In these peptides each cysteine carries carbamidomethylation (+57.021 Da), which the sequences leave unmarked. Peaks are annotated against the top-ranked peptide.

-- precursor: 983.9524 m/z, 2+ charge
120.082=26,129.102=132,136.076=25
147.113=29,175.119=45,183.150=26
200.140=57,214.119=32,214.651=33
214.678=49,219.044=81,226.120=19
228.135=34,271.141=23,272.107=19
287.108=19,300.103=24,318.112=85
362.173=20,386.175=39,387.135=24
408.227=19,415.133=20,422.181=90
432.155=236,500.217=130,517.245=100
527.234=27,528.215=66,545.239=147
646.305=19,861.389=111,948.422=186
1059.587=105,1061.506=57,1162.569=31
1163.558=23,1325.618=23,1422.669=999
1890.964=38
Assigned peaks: -
Interpretation: no reliable match

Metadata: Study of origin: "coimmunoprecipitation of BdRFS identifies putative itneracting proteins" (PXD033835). The sample derives from Brachypodium distachyon. Co-IP eluates run briefly on 12.5% SDS-PAGE, excised as single band, reduced, alkylated, in-gel trypsin digested; nanoLC on C18 PepMap 25 cm, 30 min gradient; Q Exactive HF-X top-15 DDA with HCD. The sample: material: leaf; health: healthy; extract: co-immunoprecipitation eluate, in-gel trypsin digest. The peptides result from digestion with trypsin. Fragment peaks have been charge-reduced to 1+ wherever their charge could be determined.